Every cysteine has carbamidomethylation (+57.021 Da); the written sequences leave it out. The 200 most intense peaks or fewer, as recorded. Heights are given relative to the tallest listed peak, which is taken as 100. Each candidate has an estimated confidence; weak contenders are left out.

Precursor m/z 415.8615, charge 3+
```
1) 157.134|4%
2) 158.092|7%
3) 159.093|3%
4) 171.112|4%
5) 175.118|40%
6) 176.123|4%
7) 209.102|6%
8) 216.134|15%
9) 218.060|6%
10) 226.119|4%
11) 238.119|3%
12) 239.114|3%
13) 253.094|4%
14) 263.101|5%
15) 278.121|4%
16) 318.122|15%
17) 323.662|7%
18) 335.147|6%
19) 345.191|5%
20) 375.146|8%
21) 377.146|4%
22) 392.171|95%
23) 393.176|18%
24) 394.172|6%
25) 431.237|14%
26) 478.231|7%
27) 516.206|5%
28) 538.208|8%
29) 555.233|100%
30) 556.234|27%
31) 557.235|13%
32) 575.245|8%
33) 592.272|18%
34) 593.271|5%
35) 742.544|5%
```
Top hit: SKFDNVYGCR 99%
Formula: C53H80N16O17S
Theoretical neutral mass: 1244.5608 Da
Precursor mass error: +1.5 ppm
Share of listed intensity explained: 86%
Observed mass: 1244.563 Da
Residues whose order the peaks leave open: S1-K2, F3-D4
Peak labels:
ion	m/z
y4+	555.233
y3+	392.171
y1+	175.118
y4+ M+1	556.234
b5+	592.272
y3+ M+1	393.176
b2+	216.134
y2-NH3+	318.122
y4+ M+2	557.235
b5-NH3+	575.245
y4-NH3+	538.208
y3-NH3+	375.146
y1-NH3+	158.092
b4+	478.231
y2+	335.147
internal GC	218.060
b3-H2O+	345.191
b5+ M+1	593.271
internal FD	263.101
y4++	278.121
internal FDN	377.146
y1+ M+1	176.123

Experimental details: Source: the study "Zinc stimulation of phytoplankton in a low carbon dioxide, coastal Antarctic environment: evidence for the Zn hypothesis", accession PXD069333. For digestion, trypsin was used. Instrument of acquisition: Orbitrap Fusion.